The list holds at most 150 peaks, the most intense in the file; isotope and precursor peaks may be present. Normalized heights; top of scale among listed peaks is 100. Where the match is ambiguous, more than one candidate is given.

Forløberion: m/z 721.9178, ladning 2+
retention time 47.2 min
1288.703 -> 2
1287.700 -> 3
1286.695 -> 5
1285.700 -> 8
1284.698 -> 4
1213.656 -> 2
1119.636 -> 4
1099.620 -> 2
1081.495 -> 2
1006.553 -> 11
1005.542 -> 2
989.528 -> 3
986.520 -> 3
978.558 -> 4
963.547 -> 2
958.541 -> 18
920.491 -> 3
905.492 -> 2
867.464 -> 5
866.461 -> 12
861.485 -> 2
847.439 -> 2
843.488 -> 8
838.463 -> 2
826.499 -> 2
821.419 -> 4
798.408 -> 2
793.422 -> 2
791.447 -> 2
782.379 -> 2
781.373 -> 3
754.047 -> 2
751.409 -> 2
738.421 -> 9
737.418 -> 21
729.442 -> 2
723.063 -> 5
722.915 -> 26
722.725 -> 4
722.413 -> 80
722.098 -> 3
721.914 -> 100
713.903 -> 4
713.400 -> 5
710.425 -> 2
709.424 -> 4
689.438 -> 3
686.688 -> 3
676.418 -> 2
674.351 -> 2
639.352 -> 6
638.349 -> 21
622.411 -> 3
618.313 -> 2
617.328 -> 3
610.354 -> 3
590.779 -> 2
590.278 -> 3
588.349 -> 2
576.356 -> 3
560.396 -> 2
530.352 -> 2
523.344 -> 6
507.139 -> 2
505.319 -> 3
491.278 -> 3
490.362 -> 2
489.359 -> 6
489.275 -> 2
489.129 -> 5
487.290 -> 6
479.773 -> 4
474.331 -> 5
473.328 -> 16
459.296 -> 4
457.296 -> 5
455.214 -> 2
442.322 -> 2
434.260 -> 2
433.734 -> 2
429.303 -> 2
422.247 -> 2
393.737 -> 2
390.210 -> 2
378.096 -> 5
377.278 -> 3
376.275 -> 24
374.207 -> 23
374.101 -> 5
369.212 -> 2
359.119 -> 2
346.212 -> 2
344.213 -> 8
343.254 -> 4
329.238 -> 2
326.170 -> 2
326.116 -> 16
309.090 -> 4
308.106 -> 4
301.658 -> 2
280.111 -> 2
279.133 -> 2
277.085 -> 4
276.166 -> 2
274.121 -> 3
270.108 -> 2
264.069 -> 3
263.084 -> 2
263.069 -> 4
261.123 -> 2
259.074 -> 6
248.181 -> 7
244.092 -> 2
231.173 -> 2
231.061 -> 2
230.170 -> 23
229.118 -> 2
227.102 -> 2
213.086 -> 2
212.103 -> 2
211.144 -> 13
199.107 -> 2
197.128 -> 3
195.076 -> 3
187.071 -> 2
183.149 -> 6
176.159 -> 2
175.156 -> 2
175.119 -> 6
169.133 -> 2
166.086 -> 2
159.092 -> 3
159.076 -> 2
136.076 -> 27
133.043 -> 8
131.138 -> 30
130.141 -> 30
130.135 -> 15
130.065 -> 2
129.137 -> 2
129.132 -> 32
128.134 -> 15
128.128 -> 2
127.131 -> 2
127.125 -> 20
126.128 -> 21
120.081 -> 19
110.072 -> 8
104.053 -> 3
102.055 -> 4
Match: (tmt)-NLC(cam)GFVFK(tmt), 0.99
Modified residues: a TMT 6/10/11-plex tag on the N-terminus, carbamidomethylation on C3 and a TMT 6/10/11-plex tag on K8; Elemental formula: C62[13C]8H109N13[15N]2O15S; Monoisotopic mass: 1441.8157 Da; Precursor mass error: +3.7 ppm; Share of listed intensity explained: 50%; Cleavages seen: 7 of 7; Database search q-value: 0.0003; Protein: DUF1722 domain-containing protein (DQK91_11510, A0A6P1ZGQ4); Organism: Oceanidesulfovibrio marinus; Stretches of unproven order: none
Explained peaks: 120.081 (imm(F)) | 126.128 (reporter) | 127.125 (reporter) | 127.131 (reporter) | 128.128 (reporter) | 128.134 (reporter) | 129.132 (reporter) | 129.137 (reporter) | 130.135 (reporter) | 130.141 (reporter) | 131.138 (reporter) | 133.043 (imm(C(cam))) | 230.170 (tag ion) | 231.173 (tag ion isotope) | 344.213 (b1) | 376.275 (y1) | 377.278 (y1 isotope) | 429.303 (a2) | 457.296 (b2) | 523.344 (y2) | 617.328 (b3) | 622.411 (y3) | 674.351 (b4) | 713.400 (precursor-NH3^2+) | 713.903 (precursor-NH3^2+ isotope) | 721.914 (precursor^2+) | 722.413 (precursor^2+ isotope) | 722.915 (precursor^2+ 2nd isotope) | 793.422 (a5) | 821.419 (b5) | 826.499 (y5) | 920.491 (b6) | 1099.620 (y7)

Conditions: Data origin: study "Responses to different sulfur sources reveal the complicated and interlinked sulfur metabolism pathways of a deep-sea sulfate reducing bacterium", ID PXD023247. Material from Oceanidesulfovibrio marinus was analysed. Conditions of this sample: run type: fraction series; strain: CS1; material: cells. Enzymatic digestion was performed using trypsin. Tandem mass spectra were obtained on Q Exactive Plus by means of HCD fragmentation.